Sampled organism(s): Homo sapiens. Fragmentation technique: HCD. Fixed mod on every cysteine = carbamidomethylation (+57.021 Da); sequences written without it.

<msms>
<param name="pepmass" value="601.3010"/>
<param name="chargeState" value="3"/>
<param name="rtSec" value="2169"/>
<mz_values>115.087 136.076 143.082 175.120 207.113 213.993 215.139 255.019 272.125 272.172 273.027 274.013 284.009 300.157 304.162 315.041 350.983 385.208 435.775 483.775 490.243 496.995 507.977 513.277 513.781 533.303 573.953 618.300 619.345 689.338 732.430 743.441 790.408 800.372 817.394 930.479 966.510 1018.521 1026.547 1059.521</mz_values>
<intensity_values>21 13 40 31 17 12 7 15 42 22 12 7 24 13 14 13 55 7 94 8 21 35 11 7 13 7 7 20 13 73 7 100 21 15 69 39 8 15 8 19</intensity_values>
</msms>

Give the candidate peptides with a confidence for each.
* SQASARAAELQAQWER (prob. 98%)

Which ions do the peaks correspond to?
[(175.120, "y1"), (304.162, "y2"), (490.243, "y3"), (618.300, "y4"), (689.338, "y5"), (817.394, "y6"), (930.479, "y7"), (1059.521, "y8"), (800.372, "y6-NH3"), (272.125, "AAE internal"), (385.208, "AAEL internal")]

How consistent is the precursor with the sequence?
A theoretical m/z of 601.3028 puts the error at -3.1 ppm.

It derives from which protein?
Spectrin beta chain, non-erythrocytic 2 (SPTBN2, O15020), residues 716 to 731.